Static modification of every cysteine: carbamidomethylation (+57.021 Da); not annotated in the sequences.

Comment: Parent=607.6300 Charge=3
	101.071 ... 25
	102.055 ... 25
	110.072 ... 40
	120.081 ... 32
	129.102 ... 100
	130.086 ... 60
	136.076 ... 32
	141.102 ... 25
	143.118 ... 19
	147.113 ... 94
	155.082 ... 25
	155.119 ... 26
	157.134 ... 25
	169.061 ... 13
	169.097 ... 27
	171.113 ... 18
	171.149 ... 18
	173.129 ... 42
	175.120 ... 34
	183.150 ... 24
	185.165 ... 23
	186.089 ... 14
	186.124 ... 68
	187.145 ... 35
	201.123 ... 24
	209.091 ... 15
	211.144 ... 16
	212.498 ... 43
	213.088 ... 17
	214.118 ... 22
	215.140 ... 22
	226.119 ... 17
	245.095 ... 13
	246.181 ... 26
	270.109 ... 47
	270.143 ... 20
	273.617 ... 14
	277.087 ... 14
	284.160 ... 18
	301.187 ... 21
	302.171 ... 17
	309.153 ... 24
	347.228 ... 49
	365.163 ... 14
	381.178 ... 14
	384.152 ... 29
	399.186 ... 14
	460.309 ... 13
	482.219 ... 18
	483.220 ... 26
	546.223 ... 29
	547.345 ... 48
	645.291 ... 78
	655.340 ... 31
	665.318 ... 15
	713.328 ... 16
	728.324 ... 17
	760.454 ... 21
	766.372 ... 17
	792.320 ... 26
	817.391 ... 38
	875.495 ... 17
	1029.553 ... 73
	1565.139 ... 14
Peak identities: 147.113 -> y1 +K, 246.181 -> y2 +V, 347.228 -> y3 +T, 460.309 -> y4 +I, 547.345 -> y5 +S, 760.454 -> y7 +NV, 875.495 -> y8 +D, 1029.553 -> y10 +PG, 546.223 -> b4, 273.617 -> b4²⁺, 645.291 -> b5 +V, 792.320 -> b6 +M[Oxidation], 129.102 -> y1-H2O, 130.086 -> y1-NH3, 728.324 -> b6-CH4SO, 270.109 -> internal-PGD, 284.160 -> internal-SIT-H2O, 302.171 -> internal-SIT, 384.152 -> internal-PGDN, 483.220 -> internal-PGDNV, 102.055 -> E immonium
Shortlist:
1. [Acetyl]-DKEMVM[Oxidation]PGDNVSITVK	leaning, 70%
Measured neutral mass: 1819.868 Da

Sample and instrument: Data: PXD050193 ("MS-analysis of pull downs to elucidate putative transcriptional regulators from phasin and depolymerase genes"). The sample is from Cupriavidus necator H16. Recorded for this sample: strain: Re2058/pCB113 (derived from H16); material: promoter pull-down eluate from crude protein extract; medium: mineral salts medium with canola oil and urea; treatment: promoter DNA pull-down. Cleavage enzyme: trypsin. The measurements were made on Q Exactive HF. The software merged each recognised isotope cluster into one peak at charge 1.